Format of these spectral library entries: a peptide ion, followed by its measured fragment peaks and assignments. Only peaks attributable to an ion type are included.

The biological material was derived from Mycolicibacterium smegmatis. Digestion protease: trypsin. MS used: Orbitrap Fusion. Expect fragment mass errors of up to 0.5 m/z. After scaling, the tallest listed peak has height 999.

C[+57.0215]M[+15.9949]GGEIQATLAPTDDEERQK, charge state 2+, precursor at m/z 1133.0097
-----
<mz>129.15</mz><i>70</i> "y(1)-H2O"
<mz>133.09</mz><i>60</i> "a(1)"
<mz>258.19</mz><i>82</i> "y(2)-NH3"
<mz>308.13</mz><i>127</i> "b(2)"
<mz>422.12</mz><i>96</i> "b(4)"
<mz>431.32</mz><i>123</i> "y(3)"
<mz>533.23</mz><i>92</i> "b(5)-H2O"
<mz>551.25</mz><i>452</i> "b(5)"
<mz>552.29</mz><i>124</i> "b(5)+i"
<mz>560.50</mz><i>145</i> "y(4)"
<mz>636.40</mz><i>146</i> "a(6)"
<mz>646.32</mz><i>95</i> "b(6)-H2O"
<mz>664.26</mz><i>208</i> "b(6)"
<mz>689.39</mz><i>225</i> "y(5)"
<mz>804.51</mz><i>250</i> "y(6)"
<mz>1020.45</mz><i>141</i> "y(8)"
<mz>1117.58</mz><i>999</i> "y(9)"
<mz>1118.57</mz><i>270</i> "y(9)+i"
<mz>1188.64</mz><i>500</i> "y(10)"
<mz>1189.74</mz><i>152</i> "y(10)+i"
<mz>1301.69</mz><i>245</i> "y(11)"
<mz>1302.68</mz><i>82</i> "y(11)+i"
<mz>1402.76</mz><i>59</i> "y(12)"
-----
Certainty: 0.99

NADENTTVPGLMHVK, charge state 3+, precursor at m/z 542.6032
-----
<mz>147.09</mz><i>98</i> "y(1)"
<mz>158.04</mz><i>246</i> "a(2)"
<mz>186.24</mz><i>209</i> "b(2)"
<mz>383.27</mz><i>192</i> "y(3)"
<mz>391.41</mz><i>582</i> "y(7)²⁺"
<mz>500.34</mz><i>138</i> "b(10)²⁺"
<mz>514.32</mz><i>168</i> "y(4)"
<mz>627.39</mz><i>156</i> "y(5)"
<mz>684.35</mz><i>314</i> "y(6)"
<mz>685.35</mz><i>168</i> "y(6)+i"
<mz>728.35</mz><i>60</i> "b(7)-H2O"
<mz>781.46</mz><i>999</i> "y(7)"
<mz>782.40</mz><i>228</i> "y(7)+i"
<mz>981.64</mz><i>46</i> "y(9)"
-----
Certainty: 0.99